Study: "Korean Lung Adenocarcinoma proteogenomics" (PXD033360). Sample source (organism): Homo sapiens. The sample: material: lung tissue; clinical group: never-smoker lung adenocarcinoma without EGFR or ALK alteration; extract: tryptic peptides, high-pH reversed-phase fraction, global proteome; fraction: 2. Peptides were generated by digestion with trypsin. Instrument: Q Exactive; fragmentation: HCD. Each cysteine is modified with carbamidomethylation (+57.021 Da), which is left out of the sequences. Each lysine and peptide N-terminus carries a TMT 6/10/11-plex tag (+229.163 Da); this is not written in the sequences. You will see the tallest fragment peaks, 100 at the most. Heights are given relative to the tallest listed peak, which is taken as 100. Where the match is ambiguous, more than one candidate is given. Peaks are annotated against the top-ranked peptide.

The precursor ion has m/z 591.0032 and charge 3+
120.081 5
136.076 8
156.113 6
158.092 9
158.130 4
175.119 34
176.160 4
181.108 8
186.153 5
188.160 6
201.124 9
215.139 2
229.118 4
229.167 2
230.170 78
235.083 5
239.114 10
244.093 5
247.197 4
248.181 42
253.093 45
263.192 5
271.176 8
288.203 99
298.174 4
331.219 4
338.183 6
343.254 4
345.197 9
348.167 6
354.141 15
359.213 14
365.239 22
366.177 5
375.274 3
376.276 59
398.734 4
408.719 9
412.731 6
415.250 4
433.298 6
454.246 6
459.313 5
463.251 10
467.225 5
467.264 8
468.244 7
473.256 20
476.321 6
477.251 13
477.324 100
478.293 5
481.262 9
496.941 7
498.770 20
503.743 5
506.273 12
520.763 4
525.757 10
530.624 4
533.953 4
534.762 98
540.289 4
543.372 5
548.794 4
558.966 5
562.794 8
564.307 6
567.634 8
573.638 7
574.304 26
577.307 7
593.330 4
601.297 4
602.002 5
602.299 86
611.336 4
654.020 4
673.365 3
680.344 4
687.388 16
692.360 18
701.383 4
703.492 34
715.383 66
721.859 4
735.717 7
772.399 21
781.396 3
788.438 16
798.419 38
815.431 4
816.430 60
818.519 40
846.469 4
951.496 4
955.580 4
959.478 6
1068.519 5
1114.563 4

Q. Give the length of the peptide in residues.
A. A total of 11 residues.

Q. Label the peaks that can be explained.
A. 376.276 -> y1, 477.324 -> y2, 703.492 -> y4, 818.519 -> y5, 955.580 -> y6, 478.293 -> y6^2, 359.213 -> b1, 473.256 -> b2, 602.299 -> b3, 715.383 -> b4, 816.430 -> b5, 477.251 -> b6^2, 1068.519 -> b7, 534.762 -> b7^2, 459.313 -> y2-H2O, 798.419 -> b5-H2O, 468.244 -> b6-H2O^2, 525.757 -> b7-H2O^2, 331.219 -> a1, 574.304 -> a3, 687.388 -> a4, 788.438 -> a5, 201.124 -> int(DI-CO), 215.139 -> int(LT), 229.118 -> int(DI), 239.114 -> int(TH), 244.093 -> int(NE), 253.093 -> int(HD), 354.141 -> int(THD), 366.177 -> int(HDI), 467.225 -> int(LTHD), 230.170 -> cleaved tag

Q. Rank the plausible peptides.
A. {"ENELTHDIITK": "99%"}

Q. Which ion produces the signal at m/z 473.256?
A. Ion b2 is the peak at m/z 473.256: the first 2 residues (EN), charge 1+.

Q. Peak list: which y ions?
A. y1, y2, y4, y5 and y6.

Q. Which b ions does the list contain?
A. b1, b2, b3, b4, b5, b6 and b7.